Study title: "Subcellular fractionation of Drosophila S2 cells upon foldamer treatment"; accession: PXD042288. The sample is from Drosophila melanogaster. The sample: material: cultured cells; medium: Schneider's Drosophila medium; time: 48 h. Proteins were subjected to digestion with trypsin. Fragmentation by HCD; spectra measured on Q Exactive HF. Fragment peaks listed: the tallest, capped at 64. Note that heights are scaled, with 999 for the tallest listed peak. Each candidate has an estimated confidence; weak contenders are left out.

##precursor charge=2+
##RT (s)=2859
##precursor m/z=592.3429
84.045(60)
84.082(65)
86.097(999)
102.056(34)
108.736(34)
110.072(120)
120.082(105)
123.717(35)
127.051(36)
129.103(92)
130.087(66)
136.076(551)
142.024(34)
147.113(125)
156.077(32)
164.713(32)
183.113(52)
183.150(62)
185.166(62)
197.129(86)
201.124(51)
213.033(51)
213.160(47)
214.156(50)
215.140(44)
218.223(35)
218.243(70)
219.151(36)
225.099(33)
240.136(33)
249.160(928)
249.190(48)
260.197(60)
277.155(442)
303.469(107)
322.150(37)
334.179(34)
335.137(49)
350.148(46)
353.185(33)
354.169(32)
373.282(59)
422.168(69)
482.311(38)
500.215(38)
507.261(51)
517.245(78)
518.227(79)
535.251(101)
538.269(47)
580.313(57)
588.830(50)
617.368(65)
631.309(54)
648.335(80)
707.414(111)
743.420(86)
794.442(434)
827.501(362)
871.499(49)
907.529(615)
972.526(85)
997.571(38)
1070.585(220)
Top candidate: IYLSNGYIIK
Est. probability: 0.99
Alternatives: none close
Elemental formula: C57H90N12O15
Precursor mass error: +5.4 ppm
Matched intensity: 66%
Backbone bonds with an ion: 8 of 9
Residues whose order the peaks leave open: N5-G6
Matched peaks:
| m/z | ion |
|---|---|
| 86.097 | immonium L/I |
| 249.160 | a_2 |
| 907.529 | y_8 |
| 136.076 | immonium Y |
| 277.155 | b_2 |
| 794.442 | y_7 |
| 1070.585 | y_9 |
| 147.113 | y_1 |
| 707.414 | y_6 |
| 129.103 | y_1-H2O |
| 648.335 | b_6 |
| 422.168 | int. SNGY |
| 130.087 | y_1-NH3 |
| 84.082 | immonium K-NH3 |
| 260.197 | y_2 |
| 373.282 | y_3 |
| 631.309 | b_6-NH3 |
| 183.113 | int. LS-H2O |
| 201.124 | int. LS |
| 335.137 | int. NGY |
| 334.179 | int. GYI |